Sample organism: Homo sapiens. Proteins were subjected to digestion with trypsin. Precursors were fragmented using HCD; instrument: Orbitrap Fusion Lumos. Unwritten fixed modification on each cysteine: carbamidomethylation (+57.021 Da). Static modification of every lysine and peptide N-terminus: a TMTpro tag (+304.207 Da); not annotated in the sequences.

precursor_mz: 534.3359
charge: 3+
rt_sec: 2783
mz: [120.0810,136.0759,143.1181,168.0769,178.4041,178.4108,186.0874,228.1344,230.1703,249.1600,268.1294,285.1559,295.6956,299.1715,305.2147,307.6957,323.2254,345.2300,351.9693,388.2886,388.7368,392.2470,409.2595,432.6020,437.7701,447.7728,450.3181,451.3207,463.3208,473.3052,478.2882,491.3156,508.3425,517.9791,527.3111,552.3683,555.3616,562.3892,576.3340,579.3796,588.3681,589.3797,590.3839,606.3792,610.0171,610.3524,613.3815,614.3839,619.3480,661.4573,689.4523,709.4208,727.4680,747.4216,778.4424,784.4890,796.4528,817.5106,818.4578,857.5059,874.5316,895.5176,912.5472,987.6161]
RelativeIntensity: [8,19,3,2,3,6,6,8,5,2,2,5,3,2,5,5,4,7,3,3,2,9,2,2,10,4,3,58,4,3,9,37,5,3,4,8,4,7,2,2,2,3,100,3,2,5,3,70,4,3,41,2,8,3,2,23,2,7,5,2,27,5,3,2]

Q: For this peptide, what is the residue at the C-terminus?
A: Lysine, K.

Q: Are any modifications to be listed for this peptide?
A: No, none to report.

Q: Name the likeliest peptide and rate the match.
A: SVVVQGLYK (prob. 99%)

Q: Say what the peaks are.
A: 136.0759 [Y immonium], 186.0874 [int. QG], 228.1344 [int. VQ], 285.1559 [int. VQG], 299.1715 [int. QGL], 305.2147 [whole tag], 307.6957 [y(2)++], 392.2470 [b(1)], 451.3207 [y(1)], 463.3208 [a(2)], 473.3052 [b(2)-H2O], 491.3156 [b(2)], 562.3892 [a(3)], 590.3839 [b(3)], 614.3839 [y(2)], 661.4573 [a(4)], 689.4523 [b(4)], 727.4680 [y(3)], 784.4890 [y(4)], 817.5106 [b(5)], 857.5059 [b(6)-NH3], 874.5316 [b(6)], 895.5176 [y(5)-NH3], 912.5472 [y(5)], 987.6161 [b(7)]

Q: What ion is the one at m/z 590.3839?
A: m/z 590.3839 is due to b(3), that is, the first 3 residues (SVV), charge 1+.